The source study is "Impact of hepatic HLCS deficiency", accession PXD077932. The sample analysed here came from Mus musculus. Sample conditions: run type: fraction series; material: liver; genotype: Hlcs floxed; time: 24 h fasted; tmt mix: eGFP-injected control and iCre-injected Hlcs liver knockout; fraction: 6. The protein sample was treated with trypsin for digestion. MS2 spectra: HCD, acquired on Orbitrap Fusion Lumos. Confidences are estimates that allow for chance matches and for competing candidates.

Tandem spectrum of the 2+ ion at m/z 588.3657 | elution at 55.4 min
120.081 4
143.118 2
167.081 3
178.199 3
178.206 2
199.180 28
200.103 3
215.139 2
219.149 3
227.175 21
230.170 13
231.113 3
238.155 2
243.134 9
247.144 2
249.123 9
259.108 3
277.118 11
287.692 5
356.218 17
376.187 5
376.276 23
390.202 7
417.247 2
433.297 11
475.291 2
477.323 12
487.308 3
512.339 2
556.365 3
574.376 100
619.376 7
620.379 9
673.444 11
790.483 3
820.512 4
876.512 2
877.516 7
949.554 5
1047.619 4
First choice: IIEFVPTK(+229.16)
Assignment confidence: 99%
Formula: C54[13C]4H95N10[15N]O14
Precursor mass error: +0.3 ppm
Bond coverage: 6 of 7
Protein match: Acetyl-CoA carboxylase 1 (Acaca, Q5SWU9)
Taxon: Mus musculus
Order taken from the database: none
Matched peaks: y3 at 574.376, a2 at 199.180, y1 at 376.276, b2 at 227.175, b3 at 356.218, cleaved tag at 230.170, y2 at 477.323, EF internal at 277.118, y4 at 673.444, IE internal at 243.134, EF-CO internal at 249.123, IEF internal at 390.202, EFV internal at 376.187, y6 at 949.554, y5 at 820.512, imm F at 120.081, EF-H2O internal at 259.108, y3-H2O at 556.365, FV-CO internal at 219.149, FV internal at 247.144, IE-CO internal at 215.139